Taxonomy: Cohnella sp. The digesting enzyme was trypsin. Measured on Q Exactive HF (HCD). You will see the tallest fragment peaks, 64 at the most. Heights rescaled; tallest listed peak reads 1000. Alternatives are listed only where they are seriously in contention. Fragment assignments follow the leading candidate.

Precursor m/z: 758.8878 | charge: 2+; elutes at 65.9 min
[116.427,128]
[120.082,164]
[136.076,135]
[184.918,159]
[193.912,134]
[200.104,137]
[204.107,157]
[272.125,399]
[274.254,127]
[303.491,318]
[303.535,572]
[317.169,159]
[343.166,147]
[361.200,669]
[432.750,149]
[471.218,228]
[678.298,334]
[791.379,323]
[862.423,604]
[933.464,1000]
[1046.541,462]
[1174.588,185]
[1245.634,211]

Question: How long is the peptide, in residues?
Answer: Number of residues: 14.

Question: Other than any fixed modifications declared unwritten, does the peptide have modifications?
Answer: No.

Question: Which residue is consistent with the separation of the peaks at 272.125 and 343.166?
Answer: The residue matching the gap of 71.041 is alanine (A), residue mass 71.037.

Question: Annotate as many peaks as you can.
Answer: {"200.104": "AQ internal", "272.125": "b3", "343.166": "b4", "361.200": "y2", "471.218": "b5", "678.298": "y5", "791.379": "y6", "862.423": "y7", "933.464": "y8", "1046.541": "y9", "1174.588": "y10", "1245.634": "y11"}

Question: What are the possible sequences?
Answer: DGVAQIAAIMADWR (confidence 99%)

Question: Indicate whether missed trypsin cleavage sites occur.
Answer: No.

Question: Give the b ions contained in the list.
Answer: b3, b4 and b5.

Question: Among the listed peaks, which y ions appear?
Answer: y2, y5, y6, y7, y8, y9, y10 and y11.

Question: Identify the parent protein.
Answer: Phosphoglucomutase (KB449_35455, A0ABT6TUQ0, Cohnella hashimotonis), residues 469 to 482.